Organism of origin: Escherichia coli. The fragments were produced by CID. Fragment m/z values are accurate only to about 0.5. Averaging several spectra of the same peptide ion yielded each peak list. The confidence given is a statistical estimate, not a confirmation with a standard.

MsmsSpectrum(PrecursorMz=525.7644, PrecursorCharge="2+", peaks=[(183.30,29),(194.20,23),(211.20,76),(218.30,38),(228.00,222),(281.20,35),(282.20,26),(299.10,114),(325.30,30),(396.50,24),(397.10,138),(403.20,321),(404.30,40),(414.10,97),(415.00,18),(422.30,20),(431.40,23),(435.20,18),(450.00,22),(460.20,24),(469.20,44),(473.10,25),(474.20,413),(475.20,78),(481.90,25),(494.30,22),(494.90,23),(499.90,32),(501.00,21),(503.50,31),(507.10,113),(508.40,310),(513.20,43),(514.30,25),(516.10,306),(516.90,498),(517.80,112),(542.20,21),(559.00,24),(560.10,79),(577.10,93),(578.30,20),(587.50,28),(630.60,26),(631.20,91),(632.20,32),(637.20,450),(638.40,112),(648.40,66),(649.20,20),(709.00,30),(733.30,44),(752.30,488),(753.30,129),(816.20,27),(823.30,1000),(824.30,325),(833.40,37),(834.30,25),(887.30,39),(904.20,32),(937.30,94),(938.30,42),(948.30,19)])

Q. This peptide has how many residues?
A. Number of residues: 10.

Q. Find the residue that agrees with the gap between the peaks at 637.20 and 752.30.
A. The difference is 115.10, which corresponds to aspartate (D), residue mass 115.03.

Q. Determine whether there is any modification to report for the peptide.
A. No, nothing to report.

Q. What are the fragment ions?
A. 403.20 y4, 474.20 y5, 637.20 y6, 752.30 y7, 823.30 y8, 937.30 y9, 469.20 y9++, 228.00 b2, 299.10 b3, 414.10 b4, 577.10 b5, 833.40 b8, 281.20 b3-H2O, 397.10 b4-NH3, 560.10 b5-NH3, 631.20 b6-NH3, 816.20 b8-NH3, 887.30 b9-NH3, 516.90 parent-H2O++, 404.30 y4 isotope, 415.00 b4 isotope, 475.20 y5 isotope, 632.20 b6-NH3 isotope, 753.30 y7 isotope, 824.30 y8 isotope, 834.30 b8 isotope, 938.30 y9 isotope

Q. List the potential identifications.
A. {"LNADYAGQAK": 0.99}

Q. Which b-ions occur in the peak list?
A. b2, b3, b4, b5 and b8.

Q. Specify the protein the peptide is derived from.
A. Succinylornithine transaminase (astC, P77581), residues 343 to 352.

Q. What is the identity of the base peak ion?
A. Assignment for m/z 823.30: y8, i.e. the last 8 residues (ADYAGQAK), charge 1+.